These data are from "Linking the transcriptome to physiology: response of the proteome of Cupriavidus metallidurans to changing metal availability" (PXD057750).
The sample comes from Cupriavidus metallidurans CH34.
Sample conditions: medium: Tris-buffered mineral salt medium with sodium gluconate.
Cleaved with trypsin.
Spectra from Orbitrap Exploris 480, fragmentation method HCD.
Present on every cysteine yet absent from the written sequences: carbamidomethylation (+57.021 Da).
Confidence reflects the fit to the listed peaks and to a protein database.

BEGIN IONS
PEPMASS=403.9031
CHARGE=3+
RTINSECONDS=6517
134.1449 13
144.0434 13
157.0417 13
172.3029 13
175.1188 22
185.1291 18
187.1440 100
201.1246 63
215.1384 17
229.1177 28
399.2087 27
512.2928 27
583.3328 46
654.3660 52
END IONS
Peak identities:
  175.1188 y1 +R
  399.2087 y3 +SH
  512.2928 y4 +L
  583.3328 y5 +A
  654.3660 y6 +A
  215.1384 b2 +TL
  187.1440 a2
  185.1291 internal LA
  201.1246 internal LS
  229.1177 internal LD
What it could be:
1) TLDLLAALSHR (prob. 99%)
Modified residues: none
Molecular formula: C53H92N16O16
Monoisotopic mass: 1208.6877 Da
Cleavages seen: 6 of 10
Protein: DUF488 domain-containing protein (Rmet_3342, Q1LI12)
Observed mass: 1208.687 Da
Residues the ladder does not order: T1-L2, D3-L5, S9-H10